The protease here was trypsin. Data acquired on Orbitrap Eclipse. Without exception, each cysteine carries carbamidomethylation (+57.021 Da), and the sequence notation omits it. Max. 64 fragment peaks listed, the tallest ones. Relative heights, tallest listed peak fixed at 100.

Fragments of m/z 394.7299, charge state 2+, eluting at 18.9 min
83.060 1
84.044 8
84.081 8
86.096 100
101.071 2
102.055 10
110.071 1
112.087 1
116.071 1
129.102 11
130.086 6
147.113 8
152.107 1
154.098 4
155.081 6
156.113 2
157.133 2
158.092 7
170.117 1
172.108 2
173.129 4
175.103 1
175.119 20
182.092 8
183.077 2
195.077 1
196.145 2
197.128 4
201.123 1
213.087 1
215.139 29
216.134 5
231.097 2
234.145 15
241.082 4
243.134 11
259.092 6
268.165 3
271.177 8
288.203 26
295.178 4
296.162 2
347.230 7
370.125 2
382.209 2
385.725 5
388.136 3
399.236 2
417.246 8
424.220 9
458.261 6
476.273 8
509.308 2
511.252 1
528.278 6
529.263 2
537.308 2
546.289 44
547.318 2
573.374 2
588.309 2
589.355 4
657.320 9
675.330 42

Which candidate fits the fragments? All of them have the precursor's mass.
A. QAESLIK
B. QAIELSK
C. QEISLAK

(B)

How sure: confident
Ion assignments: imm(E-H2O) 84.044, imm(K-NH3) 84.081, imm(L/I) 86.096, a1 101.071, imm(E) 102.055, y1-H2O 129.102, y1-NH3 130.086, y1 147.113, a2 172.108, b2-H2O 182.092, b2-NH3 183.077, y2-H2O 216.134, y2 234.145, y5++ 295.178, b3-NH3 296.162, y3 347.230, prec-H2O++ 385.725, b4-H2O 424.220, y4-H2O 458.261, y4 476.273, b5-H2O 537.308, y5 589.355